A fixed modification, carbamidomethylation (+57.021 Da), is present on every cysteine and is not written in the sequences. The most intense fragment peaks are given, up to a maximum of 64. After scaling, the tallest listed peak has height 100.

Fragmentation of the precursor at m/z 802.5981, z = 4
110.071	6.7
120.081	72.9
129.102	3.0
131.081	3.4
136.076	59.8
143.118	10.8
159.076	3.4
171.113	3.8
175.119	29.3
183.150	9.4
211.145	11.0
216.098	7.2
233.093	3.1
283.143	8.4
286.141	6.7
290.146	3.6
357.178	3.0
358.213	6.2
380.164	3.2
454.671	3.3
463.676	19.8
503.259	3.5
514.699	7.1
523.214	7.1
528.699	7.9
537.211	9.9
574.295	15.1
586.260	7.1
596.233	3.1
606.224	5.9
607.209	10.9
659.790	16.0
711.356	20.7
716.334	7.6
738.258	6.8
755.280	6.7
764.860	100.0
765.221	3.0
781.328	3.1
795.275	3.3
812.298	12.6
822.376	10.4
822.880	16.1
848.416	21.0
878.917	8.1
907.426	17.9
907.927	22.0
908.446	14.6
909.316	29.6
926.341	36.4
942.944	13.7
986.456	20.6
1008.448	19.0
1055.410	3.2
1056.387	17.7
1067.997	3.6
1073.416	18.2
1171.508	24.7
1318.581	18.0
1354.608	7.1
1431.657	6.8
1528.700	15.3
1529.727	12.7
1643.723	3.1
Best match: QGHGEDMGNFYSAGLDPLFYCHHANVDR (prob. 0.99)
Modified residues: only the fixed ones
Formula: C139H195N41O44S2
Calculated mass: 3206.3723 Da
Precursor mass error: -2.8 ppm
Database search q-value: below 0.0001
Measured neutral mass: 3206.363 Da
Order not fixed by the main ion series: Q1-G4, E5-M7, N25-V26
Identified fragments: 110.071 = immonium H; 120.081 = immonium F; 131.081 = internal-SA-28; 136.076 = immonium Y; 143.118 = internal-GL-28; 159.076 = internal-SA; 171.113 = internal-GL; 175.119 = y1; 183.150 = internal-PL-28; 211.145 = internal-PL; 216.098 = internal-SAG; 286.141 = internal-GLD; 290.146 = y2; 357.178 = internal-AGLD; 358.213 = internal-PLF; 380.164 = b4; 454.671 = b9-18(2+); 463.676 = b9(2+); 503.259 = y4; 528.699 = b10-17(2+); 537.211 = b10(2+); 574.295 = y5; 586.260 = y9(2+); 606.224 = b6-18; 607.209 = b6-17; 659.790 = y10(2+); 711.356 = y6; 716.334 = y11(2+); 738.258 = b7-17; 755.280 = b7; 764.860 = y12(2+); 795.275 = b8-17; 812.298 = b8; 822.376 = y13(2+); 822.880 = y13(2+) 13C; 848.416 = y7; 878.917 = y14(2+); 907.426 = y15(2+); 907.927 = y15(2+) 13C; 909.316 = b9-17; 926.341 = b9; 942.944 = y16(2+); 986.456 = y17(2+); 1008.448 = y8; 1055.410 = b10-18; 1056.387 = b10-17; 1067.997 = y18(2+); 1073.416 = b10; 1171.508 = y9; 1318.581 = y10; 1431.657 = y11; 1528.700 = y12; 1643.723 = y13

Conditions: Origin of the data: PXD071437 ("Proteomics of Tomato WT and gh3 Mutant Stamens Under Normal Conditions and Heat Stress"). The biological source of the sample is Solanum lycopersicum. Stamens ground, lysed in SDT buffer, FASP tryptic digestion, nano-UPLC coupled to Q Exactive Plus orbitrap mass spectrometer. Sample details: strain: Micro-Tom; material: stamens from 10 mm floral buds. Proteins were subjected to digestion with trypsin.